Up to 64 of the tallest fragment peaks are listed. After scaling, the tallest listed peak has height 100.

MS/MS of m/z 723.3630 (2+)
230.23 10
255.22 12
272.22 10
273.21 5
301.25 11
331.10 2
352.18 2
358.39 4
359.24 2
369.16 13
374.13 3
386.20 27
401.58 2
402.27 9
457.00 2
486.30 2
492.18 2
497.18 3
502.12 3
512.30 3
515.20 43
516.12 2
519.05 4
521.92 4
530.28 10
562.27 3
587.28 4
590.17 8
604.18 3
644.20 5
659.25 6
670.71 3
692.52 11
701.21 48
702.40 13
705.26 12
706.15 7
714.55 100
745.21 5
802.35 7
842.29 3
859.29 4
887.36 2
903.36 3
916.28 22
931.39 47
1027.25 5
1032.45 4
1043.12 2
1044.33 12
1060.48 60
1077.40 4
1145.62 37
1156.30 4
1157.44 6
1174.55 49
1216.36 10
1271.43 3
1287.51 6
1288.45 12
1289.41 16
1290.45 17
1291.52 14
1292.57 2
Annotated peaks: 272.22 y2+, 386.20 y3+, 515.20 y4+, 644.20 y5+, 745.21 y6+, 859.29 y7+, 916.28 y8+, 1044.33 y9+, 1145.62 y10+, 301.25 b1+, 402.27 b2+, 530.28 b3+, 587.28 b4+, 701.21 b5+, 802.35 b6+, 931.39 b7+, 1060.48 b8+, 1174.55 b9+, 1271.43 b10+, 255.22 y2-NH3+, 369.16 y3-NH3+, 497.18 y4-H2O+, 842.29 y7-NH3+, 512.30 b3-H2O+, 1157.44 b9-NH3+, 374.13 a2+, 903.36 a7+, 1032.45 a8+, 714.55 parent-H2O++, 516.12 y4+ isotope, 702.40 b5+ isotope
Proposed peptide: (+229.16)-ATQGNTEENPR (0.99)
Modified residues: a TMT 6/10/11-plex tag on the N-terminus | Elemental formula: C55[13C]4H97N18[15N]O23 | Monoisotopic mass: 1444.7109 Da | Explained intensity: 75% | Cleavages seen: 10 of 10 | Organism: Mus musculus | Observed mass: 1444.711 Da | Order not fixed by the main ion series: none

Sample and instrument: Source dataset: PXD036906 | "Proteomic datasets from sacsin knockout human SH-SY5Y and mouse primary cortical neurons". Source species: Mus musculus. Enzyme: trypsin. Fragmentation | CID. MS2 resolution: low (0.5 m/z tolerance).